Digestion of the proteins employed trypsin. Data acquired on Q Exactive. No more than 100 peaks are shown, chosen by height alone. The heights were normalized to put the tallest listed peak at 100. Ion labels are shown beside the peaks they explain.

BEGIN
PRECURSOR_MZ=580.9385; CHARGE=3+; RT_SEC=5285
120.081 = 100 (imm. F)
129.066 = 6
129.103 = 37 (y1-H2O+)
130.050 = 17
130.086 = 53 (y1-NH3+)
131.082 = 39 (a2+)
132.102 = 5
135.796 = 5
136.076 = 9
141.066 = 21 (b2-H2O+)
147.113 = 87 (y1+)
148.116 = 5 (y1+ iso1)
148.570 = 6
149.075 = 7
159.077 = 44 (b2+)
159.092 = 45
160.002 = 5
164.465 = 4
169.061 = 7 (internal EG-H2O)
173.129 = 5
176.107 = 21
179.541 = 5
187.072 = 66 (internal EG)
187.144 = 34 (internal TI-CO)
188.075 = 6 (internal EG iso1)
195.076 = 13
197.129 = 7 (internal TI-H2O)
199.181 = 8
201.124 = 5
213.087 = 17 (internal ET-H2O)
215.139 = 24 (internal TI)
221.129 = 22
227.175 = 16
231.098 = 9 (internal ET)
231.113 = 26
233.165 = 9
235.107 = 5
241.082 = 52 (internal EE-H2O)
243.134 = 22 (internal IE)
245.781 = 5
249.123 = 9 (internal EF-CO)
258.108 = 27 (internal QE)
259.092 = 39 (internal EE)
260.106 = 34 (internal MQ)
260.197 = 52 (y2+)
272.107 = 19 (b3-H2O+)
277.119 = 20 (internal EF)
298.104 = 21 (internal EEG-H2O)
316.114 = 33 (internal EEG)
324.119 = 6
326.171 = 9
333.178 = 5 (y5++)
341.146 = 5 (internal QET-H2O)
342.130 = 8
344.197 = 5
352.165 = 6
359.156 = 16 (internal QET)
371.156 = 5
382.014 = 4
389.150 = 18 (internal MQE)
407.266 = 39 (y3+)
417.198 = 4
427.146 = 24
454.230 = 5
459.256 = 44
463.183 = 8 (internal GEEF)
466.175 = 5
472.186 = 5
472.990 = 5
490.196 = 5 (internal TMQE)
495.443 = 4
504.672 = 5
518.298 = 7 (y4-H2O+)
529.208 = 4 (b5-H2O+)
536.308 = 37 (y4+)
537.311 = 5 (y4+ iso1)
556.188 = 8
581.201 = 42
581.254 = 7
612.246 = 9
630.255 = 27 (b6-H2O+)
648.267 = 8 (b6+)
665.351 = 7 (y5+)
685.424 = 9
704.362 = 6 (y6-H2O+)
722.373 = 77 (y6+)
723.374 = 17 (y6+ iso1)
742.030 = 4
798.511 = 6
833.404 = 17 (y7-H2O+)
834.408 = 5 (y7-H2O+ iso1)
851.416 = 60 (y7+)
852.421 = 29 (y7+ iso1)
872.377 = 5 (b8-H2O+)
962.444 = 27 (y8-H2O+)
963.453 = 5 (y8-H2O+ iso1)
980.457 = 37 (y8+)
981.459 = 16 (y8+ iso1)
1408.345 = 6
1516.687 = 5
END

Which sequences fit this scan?
GTMQETIEEGEEFLK (prob. 99%)